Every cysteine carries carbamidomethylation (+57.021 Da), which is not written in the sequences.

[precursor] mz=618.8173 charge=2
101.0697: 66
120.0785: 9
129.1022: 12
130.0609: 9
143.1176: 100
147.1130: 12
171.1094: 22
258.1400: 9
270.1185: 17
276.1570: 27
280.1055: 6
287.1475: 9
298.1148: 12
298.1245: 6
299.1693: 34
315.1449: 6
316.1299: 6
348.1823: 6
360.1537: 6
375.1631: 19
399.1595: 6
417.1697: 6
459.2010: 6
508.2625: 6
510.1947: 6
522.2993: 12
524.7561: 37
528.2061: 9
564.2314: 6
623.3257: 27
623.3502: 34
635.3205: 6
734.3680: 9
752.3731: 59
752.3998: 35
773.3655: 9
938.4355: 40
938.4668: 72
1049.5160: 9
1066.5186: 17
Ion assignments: 147.1130: y_1, 276.1570: y_2, 522.2993: y_4, 623.3502: y_5, 752.3731: y_6, 938.4668: y_7, 1066.5186: y_8, 171.1094: b_2, 299.1693: b_3, 129.1022: y_1-H2O, 258.1400: y_2-H2O, 734.3680: y_6-H2O, 1049.5160: y_8-NH3, 524.7561: y_8-H2O++, 143.1176: a_2, 287.1475: internal QW-CO, 298.1148: internal WE-H2O, 315.1449: internal QW, 316.1299: internal WE, 101.0697: imm Q, 120.0785: imm F
Match: GLQWETFVEK (almost certain, 99%)
Modified residues: none | Monoisotopic mass: 1235.6186 Da | Matched intensity: 71% | Neutral mass: 1235.620 Da

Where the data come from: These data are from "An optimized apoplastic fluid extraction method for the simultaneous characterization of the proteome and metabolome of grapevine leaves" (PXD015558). Taxonomy: Vitis vinifera. Apoplastic fluid from vacuum-infiltrated leaves; proteins precipitated with ammonium acetate in methanol, separated by 1D gel into two fractions, in-gel trypsin digestion; nanoLC425 Eksigent coupled to a TripleTOF 6600, search against NCBI Vitis vinifera. Experimental condition: material: leaf apoplastic fluid; extract: apoplastic proteins, methanol/ammonium acetate precipitated, in-gel trypsin digest. enzyme=trypsin. For these measurements the instrument was TripleTOF 6600.